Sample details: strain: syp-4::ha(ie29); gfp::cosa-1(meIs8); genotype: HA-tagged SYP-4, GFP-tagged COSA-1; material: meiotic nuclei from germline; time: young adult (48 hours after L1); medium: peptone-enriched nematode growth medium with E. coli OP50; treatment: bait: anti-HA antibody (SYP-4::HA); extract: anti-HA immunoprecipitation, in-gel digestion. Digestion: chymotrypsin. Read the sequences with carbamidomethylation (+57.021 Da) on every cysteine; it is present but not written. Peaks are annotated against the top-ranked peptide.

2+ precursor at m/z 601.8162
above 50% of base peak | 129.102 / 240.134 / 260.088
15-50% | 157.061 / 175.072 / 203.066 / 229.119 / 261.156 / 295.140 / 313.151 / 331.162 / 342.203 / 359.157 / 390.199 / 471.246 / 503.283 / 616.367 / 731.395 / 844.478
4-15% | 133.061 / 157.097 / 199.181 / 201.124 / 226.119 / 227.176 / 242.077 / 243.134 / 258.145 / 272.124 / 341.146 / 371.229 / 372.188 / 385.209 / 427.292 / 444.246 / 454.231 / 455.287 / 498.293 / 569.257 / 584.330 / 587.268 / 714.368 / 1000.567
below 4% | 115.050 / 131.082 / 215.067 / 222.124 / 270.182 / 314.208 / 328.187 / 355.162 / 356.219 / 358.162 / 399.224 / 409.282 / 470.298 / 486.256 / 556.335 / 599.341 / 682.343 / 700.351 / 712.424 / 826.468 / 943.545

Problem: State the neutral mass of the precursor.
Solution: The value is 1201.618 Da, the product of (m/z − 1.00728) and 2.

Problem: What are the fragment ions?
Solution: 133.061: y1, 261.156: y2, 390.199: y3, 503.283: y4, 616.367: y5, 731.395: y6, 844.478: y7, 943.545: y8, 1000.567: y9, 203.066: b2, 260.088: b3, 359.157: b4, 587.268: b6, 700.351: b7, 115.050: y1-18, 372.188: y3-18, 486.256: y4-17, 599.341: y5-17, 714.368: y6-17, 826.468: y7-18, 242.077: b3-18, 341.146: b4-18, 454.231: b5-18, 569.257: b6-18, 682.343: b7-18, 175.072: a2, 331.162: a4, 129.102: internal-GV-28, 157.097: internal-GV, 199.181: internal-LI-28, 201.124: internal-LD-28, 227.176: internal-LI, 229.119: internal-LD, 240.134: internal-EK-18, 243.134: internal-IE, 258.145: internal-EK, 270.182: internal-GVL, 272.124: internal-DGV, 328.187: internal-VLD, 342.203: internal-LDL, 356.219: internal-LIE, 371.229: internal-IEK, 385.209: internal-DGVL, 455.287: internal-LDLI, 471.246: internal-DLIE

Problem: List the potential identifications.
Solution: SDGVLDLIEKN
Estimated confidence: 0.99

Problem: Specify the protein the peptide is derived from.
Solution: Acetyl-CoA hydrolase (acer-1, Q18599), residues 275 to 285.

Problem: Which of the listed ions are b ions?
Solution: b2, b3, b4, b6 and b7.

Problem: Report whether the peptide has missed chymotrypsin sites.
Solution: It contains 2, located after L5 and L7.

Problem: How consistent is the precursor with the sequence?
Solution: From the calculated m/z, 601.8168, an error of -1.0 ppm follows.